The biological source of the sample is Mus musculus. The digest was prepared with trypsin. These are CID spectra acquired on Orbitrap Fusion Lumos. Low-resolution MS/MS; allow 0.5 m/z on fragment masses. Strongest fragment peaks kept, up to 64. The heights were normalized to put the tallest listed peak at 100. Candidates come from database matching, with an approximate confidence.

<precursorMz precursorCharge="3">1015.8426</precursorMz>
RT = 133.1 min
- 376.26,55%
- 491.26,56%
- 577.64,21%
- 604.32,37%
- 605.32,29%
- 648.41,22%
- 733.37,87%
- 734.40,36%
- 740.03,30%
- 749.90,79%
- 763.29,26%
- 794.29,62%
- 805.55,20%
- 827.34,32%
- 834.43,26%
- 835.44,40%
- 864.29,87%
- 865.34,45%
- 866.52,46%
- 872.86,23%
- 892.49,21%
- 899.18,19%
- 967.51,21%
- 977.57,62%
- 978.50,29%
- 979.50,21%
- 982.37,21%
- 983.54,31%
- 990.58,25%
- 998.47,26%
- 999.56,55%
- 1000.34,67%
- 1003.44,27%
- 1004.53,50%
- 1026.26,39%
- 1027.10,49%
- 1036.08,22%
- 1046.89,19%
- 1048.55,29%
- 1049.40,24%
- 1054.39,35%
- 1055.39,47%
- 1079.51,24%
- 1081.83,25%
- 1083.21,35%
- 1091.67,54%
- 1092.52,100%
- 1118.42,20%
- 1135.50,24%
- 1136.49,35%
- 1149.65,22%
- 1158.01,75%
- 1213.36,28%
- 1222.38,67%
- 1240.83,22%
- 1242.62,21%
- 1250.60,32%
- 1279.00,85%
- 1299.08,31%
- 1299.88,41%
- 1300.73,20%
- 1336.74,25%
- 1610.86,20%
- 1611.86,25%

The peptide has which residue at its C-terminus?
Lysine, K.

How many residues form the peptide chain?
24 residues.

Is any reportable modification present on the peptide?
Affirmative: a TMT 6/10/11-plex tag on the N-terminus and a TMT 6/10/11-plex tag on K24.

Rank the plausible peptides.
[+229.1629]-SFLADAGYGEQELDANSALMELDK[+229.1629] - 99%

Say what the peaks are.
376.26 y1, 491.26 y2, 604.32 y3, 648.41 b4, 733.37 y4, 734.40 y4 isotope, 763.29 b5, 834.43 b6, 864.29 y5, 865.34 y5 isotope, 899.18 b15²⁺, 977.57 y6, 978.50 y6 isotope, 990.58 b17-H2O²⁺, 999.56 b17²⁺, 1048.55 y7, 1049.40 y7 isotope, 1054.39 b8, 1091.67 b19²⁺, 1135.50 y8, 1610.86 b13, 1611.86 b13 isotope